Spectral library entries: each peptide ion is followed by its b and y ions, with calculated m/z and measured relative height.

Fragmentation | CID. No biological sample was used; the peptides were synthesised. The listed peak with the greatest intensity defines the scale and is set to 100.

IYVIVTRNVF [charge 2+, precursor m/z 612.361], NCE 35
BEGIN PEAKS
* (166.086 1) y1
* (265.155 3) y2
* (277.155 11) b2
* (376.223 11) b3
* (379.198 1) y3
* (423.266 2) b7++
* (474.287 1) y8++
* (480.287 40) b8++
* (489.307 7) b4
* (529.821 100) b9++
* (535.299 8) y4
* (555.819 1) y9++
* (588.376 10) b5
* (636.346 15) y5
* (689.423 3) b6
* (735.415 14) y6
* (845.524 10) b7
* (848.499 12) y7
* (947.567 12) y8
* (959.567 23) b8
* (1058.636 13) b9
* (1110.631 1) y9
END PEAKS

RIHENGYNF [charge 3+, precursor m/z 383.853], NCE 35
BEGIN PEAKS
* (166.086 23) y1
* (204.129 1) b3++
* (270.192 1) b2
* (280.129 1) y2
* (325.672 1) b5++
* (354.183 4) b6++
* (407.251 1) b3
* (435.714 18) b7++
* (440.683 1) y7++
* (443.193 1) y3
* (492.736 100) b8++
* (500.214 1) y4
* (536.294 1) b4
* (614.257 1) y5
* (650.337 1) b5
* (743.299 1) y6
* (870.422 1) b7
END PEAKS

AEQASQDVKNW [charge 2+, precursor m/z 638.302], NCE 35
BEGIN PEAKS
* (201.087 5) b2
* (205.097 12) y1
* (319.140 40) y2
* (329.146 11) b3
* (331.169 1) y5++
* (400.183 15) b4
* (447.235 100) y3
* (474.233 1) y8++
* (479.235 1) b9++
* (487.215 11) b5
* (536.257 32) b10++
* (538.262 34) y9++
* (546.303 19) y4
* (661.330 20) y5
* (730.300 13) b7
* (789.389 15) y6
* (829.369 85) b8
* (876.421 27) y7
* (947.458 20) y8
* (957.464 40) b9
* (1071.506 50) b10
* (1075.517 6) y9
* (1204.559 1) y10
END PEAKS

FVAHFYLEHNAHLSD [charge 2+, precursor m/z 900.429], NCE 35
BEGIN PEAKS
* (318.181 1) b3
* (334.161 1) y3
* (455.240 6) b4
* (471.220 9) y4
* (518.246 1) y9++
* (542.257 2) y5
* (602.309 14) b5
* (629.804 2) b10++
* (656.300 11) y6
* (665.322 9) b11++
* (673.312 2) y11++
* (733.852 91) b12++
* (741.842 21) y12++
* (765.372 15) b6
* (777.360 25) y13++
* (790.394 100) b13++
* (793.359 21) y7
* (826.894 6) y14++
* (833.910 55) b14++
* (878.456 22) b7
* (922.401 10) y8
* (1007.499 19) b8
* (1035.485 14) y9
* (1144.557 11) b9
* (1198.549 23) y10
* (1258.600 10) b10
* (1329.637 25) b11
* (1345.617 17) y11
* (1466.696 4) b12
* (1482.676 3) y12
* (1553.713 2) y13
* (1579.781 1) b13
END PEAKS

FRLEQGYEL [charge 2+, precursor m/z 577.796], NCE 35
BEGIN PEAKS
* (261.145 9) y2
* (304.177 6) b2
* (337.685 1) b5++
* (366.195 1) b6++
* (417.261 2) b3
* (424.208 3) y3
* (447.727 19) b7++
* (481.229 6) y4
* (504.261 21) y8++
* (512.248 100) b8++
* (546.303 20) b4
* (609.288 8) y5
* (674.362 20) b5
* (731.383 8) b6
* (738.330 1) y6
* (851.415 6) y7
* (894.447 55) b7
* (1007.516 1) y8
* (1023.489 26) b8
END PEAKS

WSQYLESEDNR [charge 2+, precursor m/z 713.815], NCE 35
BEGIN PEAKS
* (274.119 5) b2
* (289.162 26) y2
* (375.157 1) y6++
* (402.177 8) b3
* (404.189 30) y3
* (513.230 3) y8++
* (533.231 20) y4
* (565.241 16) b4
* (577.260 25) y9++
* (620.263 100) y5
* (678.325 41) b5
* (749.306 84) y6
* (807.367 26) b6
* (862.390 68) y7
* (894.399 4) b7
* (1023.442 12) b8
* (1025.453 67) y8
* (1138.469 18) b9
* (1153.512 24) y9
* (1240.544 12) y10
* (1252.512 6) b10
END PEAKS

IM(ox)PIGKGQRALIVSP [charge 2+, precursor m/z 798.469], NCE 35
BEGIN PEAKS
* (261.127 9) b2
* (302.171 1) y3
* (357.204 1) b7++
* (358.180 1) b3
* (378.242 1) y7++
* (415.255 1) y4
* (421.234 1) b8++
* (442.272 1) y8++
* (471.264 8) b4
* (499.284 1) b9++
* (528.285 2) b5
* (528.339 2) y5
* (534.803 1) b10++
* (534.830 1) y10++
* (563.341 1) y11++
* (591.345 8) b11++
* (599.376 1) y6
* (619.883 1) y12++
* (647.887 21) b12++
* (656.380 3) b6
* (668.409 66) y13++
* (697.421 68) b13++
* (713.401 1) b7
* (740.937 100) b14++
* (755.477 3) y7
* (841.460 1) b8
* (883.536 2) y8
* (940.557 19) y9
* (997.561 2) b9
* (1068.598 7) b10
* (1068.652 7) y10
* (1125.674 17) y11
* (1181.682 8) b11
* (1238.758 2) y12
* (1294.766 5) b12
* (1335.811 28) y13
* (1393.835 4) b13
* (1480.867 1) b14
* (1482.846 1) y14
END PEAKS

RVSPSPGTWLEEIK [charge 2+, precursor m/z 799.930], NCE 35
BEGIN PEAKS
* (256.177 3) b2
* (260.197 17) y2
* (341.188 1) b7++
* (343.209 8) b3
* (389.239 7) y3
* (440.262 2) b4
* (459.750 1) y7++
* (484.751 5) b9++
* (488.261 1) y8++
* (518.282 14) y4
* (527.294 45) b5
* (536.787 1) y9++
* (541.293 9) b10++
* (580.303 1) y10++
* (605.814 20) b11++
* (624.346 2) b6
* (628.830 1) y11++
* (631.366 12) y5
* (670.336 21) b12++
* (672.346 1) y12++
* (681.368 6) b7
* (721.880 3) y13++
* (726.878 13) b13++
* (782.416 42) b8
* (817.445 9) y6
* (918.493 2) y7
* (968.495 41) b9
* (975.515 2) y8
* (1072.567 24) y9
* (1081.579 37) b10
* (1159.599 1) y10
* (1210.621 44) b11
* (1256.652 7) y11
* (1339.664 100) b12
* (1343.684 3) y12
* (1442.753 4) y13
* (1452.748 37) b13
END PEAKS

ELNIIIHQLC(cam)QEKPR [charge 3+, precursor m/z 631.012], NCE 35
BEGIN PEAKS
* (200.637 1) y3++
* (243.134 5) b2
* (265.158 2) y4++
* (272.172 6) y2
* (329.188 2) y5++
* (357.177 6) b3
* (400.267 7) y3
* (409.203 7) y6++
* (417.248 1) b7++
* (465.745 2) y7++
* (470.261 7) b4
* (481.277 1) b8++
* (529.309 9) y4
* (529.774 9) y8++
* (583.345 5) b5
* (598.304 38) y9++
* (617.834 1) b10++
* (654.846 58) y10++
* (657.368 5) y5
* (681.864 1) b11++
* (696.429 1) b6
* (711.388 100) y11++
* (767.930 20) y12++
* (810.432 1) b13++
* (817.398 10) y6
* (824.951 58) y13++
* (833.488 3) b7
* (858.959 1) b14++
* (881.493 2) y14++
* (930.483 2) y7
* (961.547 1) b8
* (1058.541 3) y8
* (1074.631 2) b9
* (1195.600 1) y9
* (1491.762 1) b12
END PEAKS